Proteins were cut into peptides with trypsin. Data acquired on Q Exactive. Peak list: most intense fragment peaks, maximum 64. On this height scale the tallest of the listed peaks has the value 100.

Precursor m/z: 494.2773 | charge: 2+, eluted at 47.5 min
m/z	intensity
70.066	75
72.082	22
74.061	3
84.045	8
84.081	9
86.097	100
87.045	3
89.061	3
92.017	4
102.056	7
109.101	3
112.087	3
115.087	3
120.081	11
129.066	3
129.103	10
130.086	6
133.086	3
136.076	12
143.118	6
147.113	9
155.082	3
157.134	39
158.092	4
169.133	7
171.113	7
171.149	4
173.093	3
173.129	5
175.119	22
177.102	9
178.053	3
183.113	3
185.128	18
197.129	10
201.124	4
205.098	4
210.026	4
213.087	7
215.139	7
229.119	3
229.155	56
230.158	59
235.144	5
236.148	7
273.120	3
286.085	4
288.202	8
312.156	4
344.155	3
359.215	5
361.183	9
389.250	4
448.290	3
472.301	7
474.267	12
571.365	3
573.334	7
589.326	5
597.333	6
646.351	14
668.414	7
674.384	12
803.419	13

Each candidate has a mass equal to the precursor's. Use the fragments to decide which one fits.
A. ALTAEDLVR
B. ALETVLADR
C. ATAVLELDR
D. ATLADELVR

The answer is B. Compare the matched b and y ions: 3 for A, 7 for B, 2 for C and 2 for D.

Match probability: 99%
Peak annotations: imm(V) (72.082); imm(T) (74.061); imm(E-H2O) (84.045); imm(L/I) (86.097); imm(E) (102.056); imm(R-NH3) (112.087); a2 (157.134); y1-NH3 (158.092); y1 (175.119); b2 (185.128); y2-NH3 (273.120); y3-NH3 (344.155); y3 (361.183); y4 (474.267); y5 (573.334); y6 (674.384); y7 (803.419)